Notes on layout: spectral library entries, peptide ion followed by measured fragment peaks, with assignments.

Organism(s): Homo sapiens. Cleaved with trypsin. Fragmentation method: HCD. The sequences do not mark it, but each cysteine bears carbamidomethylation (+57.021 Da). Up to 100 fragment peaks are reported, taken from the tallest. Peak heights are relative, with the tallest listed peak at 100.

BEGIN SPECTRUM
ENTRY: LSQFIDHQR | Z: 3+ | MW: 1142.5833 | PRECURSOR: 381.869
m/z,Relative intensity,annotation
101.072,13,imm Q
105.066,36,
110.072,36,imm H
112.087,4,imm R-NH3
119.049,9,
120.081,26,imm F
125.108,7,
129.066,2,
136.076,52,
147.044,7,
155.118,7,
164.035,4,
169.098,2,
173.129,37,a2
175.119,29,y1
181.061,19,
183.113,2,b2-H2O
188.103,2,SQ-CO internal
197.092,2,
198.087,6,SQ-H2O internal
199.072,7,
200.140,5,
201.124,16,b2
211.534,14,
214.119,10,
216.098,78,SQ internal
220.622,10,y3++
226.082,8,
230.129,7,
231.113,9,
233.093,2,
233.165,13,FI-CO internal
234.124,2,
248.140,8,QF-CO internal
258.124,4,
261.160,2,FI internal
272.172,5,
276.135,4,QF internal
278.136,13,y4++
282.122,2,
286.151,2,y2-NH3
303.177,25,y2
309.159,4,
310.119,6,
311.171,2,b3-H2O
325.672,2,y5-H2O++
328.130,2,
334.678,15,y5++
335.175,2,
343.211,4,
346.139,2,
363.166,21,SQF internal
372.194,5,
377.867,9,
399.207,2,y6-H2O++
400.230,8,
401.233,10,
408.211,39,y6++
418.888,2,
423.209,3,y3-NH3
430.241,9,
440.237,70,y3
442.226,2,
453.575,5,
454.722,7,
463.236,45,y7-H2O++
463.729,62,y7-NH3++
472.241,7,y7++
476.265,5,
477.724,3,
483.234,5,
486.236,5,
488.758,4,
489.232,29,
497.767,2,
498.240,6,
504.298,2,
506.754,10,y8-H2O++
507.248,8,y8-NH3++
515.757,78,y8++
520.749,5,
537.252,4,y4-H2O
538.237,4,y4-NH3
547.299,7,
548.303,15,
555.264,90,y4
565.795,2,
566.296,5,
566.797,5,
624.322,2,
641.305,2,
645.319,6,
650.336,2,y5-H2O
651.323,2,y5-NH3
662.346,10,
668.348,72,y5
797.405,5,y6-H2O
798.389,5,y6-NH3
815.417,100,y6
926.438,2,
END SPECTRUM
Chance of being right: 99%

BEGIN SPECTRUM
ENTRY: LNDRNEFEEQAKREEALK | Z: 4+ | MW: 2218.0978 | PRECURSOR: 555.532
m/z,Relative intensity,annotation
101.071,14,imm Q
101.107,4,imm K
102.055,29,imm E
104.053,10,
110.071,13,
120.081,51,imm F
129.065,4,
129.102,86,y1-H2O
130.065,18,
130.086,39,y1-NH3
131.117,4,
136.075,18,
143.117,11,
147.112,55,y1
159.091,21,
166.085,5,
169.096,3,
173.091,12,
173.128,5,
175.119,19,
183.112,15,
199.180,34,
200.139,10,a2
201.122,11,
211.106,10,b2-NH3
215.139,5,
219.079,5,
227.174,9,
228.133,5,b2
246.125,4,
249.123,4,
260.196,9,y2
267.134,22,
272.105,18,
290.115,10,
305.129,4,
320.161,4,
341.148,4,
348.186,4,
351.092,40,
363.168,8,
371.675,3,b6++
373.152,12,NEF-H2O internal
391.163,18,NEF internal
431.212,15,
441.275,3,
485.251,4,
490.261,5,
491.223,48,
523.307,4,
527.799,4,y9-H2O++
536.807,9,y9++
538.232,15,
546.261,3,
546.733,4,
549.271,4,
557.226,10,
592.324,3,y10-H2O++
592.813,3,y10-NH3++
596.278,4,b5-NH3
601.335,22,y10++
601.824,13,
612.813,9,
613.304,4,b5
619.299,11,
626.652,11,
629.265,4,
638.298,5,
645.313,5,
653.962,4,
656.332,14,
656.843,19,y11-H2O++
658.985,10,
659.329,4,
664.661,21,y16+++
664.996,29,y16+++ iso1
665.849,35,y11++
691.323,4,
692.331,5,
696.669,12,
697.006,30,
697.676,15,
702.677,100,y17+++
706.333,17,
711.850,10,
720.853,17,
725.320,10,b6-NH3
739.384,21,y12++
742.346,17,b6
745.398,3,
767.896,4,
798.442,3,
819.412,4,
820.414,5,
884.489,11,
888.882,4,
889.401,10,
910.455,5,
923.927,5,
980.449,13,b16++
END SPECTRUM
Chance of being right: 99%

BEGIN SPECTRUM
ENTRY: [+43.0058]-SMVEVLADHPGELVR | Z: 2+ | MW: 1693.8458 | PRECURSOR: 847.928
m/z,Relative intensity,annotation
187.143,6,
229.118,13,VE internal
244.074,32,b2-H2O
262.085,33,b2
299.177,12,
310.214,7,
333.160,9,a3
360.159,7,MVE internal
361.153,69,b3
370.251,7,
387.273,7,y3
389.247,8,
398.246,8,
408.197,10,
447.189,9,
469.284,8,
472.293,6,
483.336,9,
487.746,12,
490.196,89,b4
492.252,6,
493.253,7,
497.264,6,y9++
536.253,10,
553.802,15,y10++
573.336,6,y5
589.262,52,b5
603.333,17,y11++
611.395,7,
612.398,15,
635.322,7,
647.349,9,
656.375,7,
667.854,15,y12++
670.387,77,y6
683.434,13,
702.340,32,b6
702.829,11,
706.364,7,
713.873,10,
717.393,9,y13++
717.893,10,y13++ iso1
735.341,8,
742.386,10,
743.288,6,
760.432,8,
773.391,7,b7
782.910,7,y14++
783.329,24,
792.850,9,
798.922,8,
806.547,8,
807.445,100,y7
814.947,8,
818.440,6,
818.928,10,
821.473,21,
826.425,48,
827.427,75,
827.948,9,
828.413,21,
829.430,11,
834.449,18,
835.353,19,
838.933,8,parent-H2O++
839.412,39,parent-NH3++
852.396,8,
861.397,12,
892.309,6,
896.428,16,
922.469,47,y8
940.074,6,
940.579,12,
963.357,10,
972.073,6,
972.580,20,
973.069,11,
974.485,11,
991.514,10,
993.509,81,y9
997.481,7,a9
1005.566,6,
1025.473,9,b9
1037.084,7,
1045.556,6,
1061.501,6,
1062.554,31,
1072.616,12,
1096.551,7,
1106.591,77,y10
1111.503,6,
1161.620,30,
1175.539,7,
1198.542,7,
1205.660,31,y11
1236.480,7,
1289.672,16,
1334.709,35,y12
1404.664,6,
1561.811,6,
END SPECTRUM
Chance of being right: 99%

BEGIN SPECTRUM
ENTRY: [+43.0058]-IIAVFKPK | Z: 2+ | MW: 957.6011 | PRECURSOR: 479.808
m/z,Relative intensity,annotation
69.071,1,
70.066,8,imm P
72.082,18,imm V
74.061,1,
81.897,1,
84.045,4,
84.082,12,imm K-NH3
86.097,85,imm L/I
87.056,2,
89.060,6,
101.072,2,
102.055,4,
107.049,2,
110.072,5,
112.087,1,
115.087,5,
120.081,16,imm F
127.086,1,
129.066,1,
129.103,100,a1
130.065,2,
130.086,2,y1-NH3
133.086,1,
136.061,2,
136.076,17,
143.118,4,AV-CO internal
147.113,7,y1
157.097,38,b1
157.133,2,IA-CO internal
169.134,1,
171.113,2,AV internal
175.119,4,
185.128,4,IA internal
191.117,2,
197.128,5,
199.181,12,
215.139,2,
219.111,1,
219.149,1,
225.160,5,
226.156,5,y2-H2O
227.176,6,
233.854,2,
234.145,1,
244.166,21,y2
270.181,19,b2
273.160,2,
276.171,24,FK internal
284.196,5,IAV internal
294.182,2,
318.182,4,AVF internal
319.630,1,
320.621,2,
338.207,1,
341.219,6,b3
372.262,6,y3
490.303,6,
519.329,7,y4
618.397,7,y5
619.392,2,
640.234,1,
689.434,16,y6
773.420,1,
802.513,6,y7
END SPECTRUM
Chance of being right: 99%

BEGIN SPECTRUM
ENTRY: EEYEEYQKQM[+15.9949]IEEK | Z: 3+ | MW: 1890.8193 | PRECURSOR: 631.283
m/z,Relative intensity,annotation
119.050,3,
129.066,4,
129.103,12,y1-H2O
130.050,1,
130.087,5,y1-NH3
136.076,100,imm Y
147.045,2,
147.114,9,y1
167.082,5,
181.098,3,
195.078,12,
213.088,12,
222.126,1,
223.073,1,
231.099,17,a2
239.153,2,
240.136,7,
241.083,20,b2-H2O
247.109,5,
257.163,3,QK internal
258.146,13,y2-H2O
259.094,20,b2
265.120,19,EY-CO internal
275.104,4,EY-H2O internal
276.157,16,y2
292.130,7,YQ internal
293.114,28,EY internal
358.142,4,
376.152,8,
386.138,3,
387.189,8,y3-H2O
403.166,2,EYQ-H2O internal
404.147,18,b3-H2O
405.202,6,y3
421.176,3,EYQ internal
422.158,11,b3
429.247,2,
454.982,2,
461.242,10,y7++
484.269,2,
484.762,3,
497.761,2,
516.267,6,y8-H2O++
516.759,10,y8-NH3++
518.286,6,y4
525.269,4,y8++
533.185,4,
539.588,3,
545.257,2,y12+++
557.289,2,
574.802,8,y9-CH4SO++
590.288,1,
598.290,1,y9-NH3++
601.321,6,y5-CH4SO
603.952,1,
606.803,27,y9++
606.897,1,
621.808,2,
622.309,2,
639.325,8,y10-CH4SO++
646.337,1,
653.811,2,
654.313,3,
662.224,1,
662.322,12,y10-H2O++
662.820,14,y10-H2O++ iso1
665.321,7,y5
671.325,25,y10++
694.844,8,
703.846,10,y11-CH4SO++
711.373,1,
712.357,3,
717.843,3,
718.337,6,
726.842,16,y11-H2O++
729.385,4,y6-CH4SO
735.846,20,y11++
775.375,3,y6-H2O
776.366,5,
785.380,11,y12-CH4SO++
793.379,10,y6
799.368,4,
808.872,3,y12-NH3++
817.379,21,y12++
857.479,6,y7-CH4SO
921.476,13,y7
994.520,1,
1032.510,1,y8-NH3
1033.504,2,
1049.522,4,
1050.544,2,
1066.493,1,
1212.611,2,
1213.595,2,
END SPECTRUM
Chance of being right: 99%

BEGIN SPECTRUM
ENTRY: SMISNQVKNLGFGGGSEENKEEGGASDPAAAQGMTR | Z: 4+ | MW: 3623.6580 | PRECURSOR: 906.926
m/z,Relative intensity,annotation
120.082,10,imm F
129.103,5,
136.076,2,
141.103,6,PA-CO internal
143.082,9,AA internal
169.098,10,PA internal
175.120,4,y1
191.086,13,a2
219.081,21,b2
240.135,7,PAA internal
276.168,5,y2
284.125,3,DPA internal
311.172,3,PAAA internal
313.116,2,
330.142,3,SNQ internal
332.166,7,b3
355.163,2,DPAA internal
370.138,3,
388.147,3,
407.209,3,y3
419.197,3,b4
429.213,3,SNQV internal
439.233,2,PAAAQ internal
443.225,3,ISNQ internal
451.732,65,y9++
464.231,24,y4
501.758,2,b9++
509.246,3,y10++
517.191,2,
544.304,4,
560.325,3,
575.266,3,y5-NH3
586.813,3,b11++
592.291,23,y5
638.286,3,
644.274,3,b6-NH3
661.300,5,b6
663.327,37,y6
717.349,2,
734.365,40,y7
742.350,2,
743.345,4,b7-NH3
760.370,7,b7
774.328,2,
784.437,3,
805.403,20,y8
885.435,2,y9-NH3
888.352,4,
895.420,2,y18++
902.456,100,y9
960.408,3,
982.449,3,
988.484,2,
989.135,2,
1002.511,7,b9
1017.474,13,y10
1024.456,2,y20++
1060.485,2,
1068.474,2,
1074.464,2,
1087.474,2,
1093.182,3,
1096.497,6,y22++
1098.527,5,
1098.845,8,
1104.030,3,b21++
1104.520,14,y11
1115.593,7,b10
1124.997,6,y23++
1136.249,2,
1136.543,5,
1136.844,3,
1144.506,3,y24-H2O++
1146.462,2,
1153.511,13,y24++
1155.561,2,
1168.547,5,b22++
1169.050,8,b22++ iso1
1172.617,8,b11
1175.555,2,y12
1196.545,4,
1197.048,8,
1225.591,2,
1227.058,5,
1227.545,4,
1253.082,4,
1255.562,5,y26++
1261.100,3,b25++
1289.590,4,y14
1290.556,4,
1296.105,3,b26-NH3++
1304.621,2,b26++
1305.098,2,
1319.691,4,b12
1347.530,3,
1353.120,4,b27-H2O++
1362.126,23,b27++
1404.564,5,
1406.581,2,
1608.651,3,
END SPECTRUM
Chance of being right: 99%